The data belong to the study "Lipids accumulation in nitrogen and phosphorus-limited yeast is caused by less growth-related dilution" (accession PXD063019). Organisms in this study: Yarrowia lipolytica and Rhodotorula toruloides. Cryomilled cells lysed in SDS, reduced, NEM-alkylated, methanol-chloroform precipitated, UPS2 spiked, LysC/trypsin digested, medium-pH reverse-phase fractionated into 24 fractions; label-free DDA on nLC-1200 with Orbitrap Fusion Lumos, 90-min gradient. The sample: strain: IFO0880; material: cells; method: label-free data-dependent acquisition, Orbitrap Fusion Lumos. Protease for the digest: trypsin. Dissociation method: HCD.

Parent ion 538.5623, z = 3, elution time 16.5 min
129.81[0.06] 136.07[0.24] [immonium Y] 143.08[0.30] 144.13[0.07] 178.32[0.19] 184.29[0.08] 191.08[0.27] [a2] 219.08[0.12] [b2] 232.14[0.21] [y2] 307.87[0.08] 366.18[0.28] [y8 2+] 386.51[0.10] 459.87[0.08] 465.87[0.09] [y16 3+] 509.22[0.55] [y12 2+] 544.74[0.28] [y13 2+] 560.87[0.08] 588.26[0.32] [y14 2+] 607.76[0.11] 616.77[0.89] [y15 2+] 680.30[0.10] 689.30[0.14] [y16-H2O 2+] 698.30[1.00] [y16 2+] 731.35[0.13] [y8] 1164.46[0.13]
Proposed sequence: SMYGSAGGGN[+0.9840]GGGRGDGR
Probability: 90%
Alternative assignments: none found
Mods: deamidation on N10; Calculated mass: 1612.6648 Da; Precursor mass error: +0.1 ppm; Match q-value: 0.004; Species: Rhodotorula toruloides; Residues the ladder does not order: S1-M2, G7-N10, G11-D16, G17-R18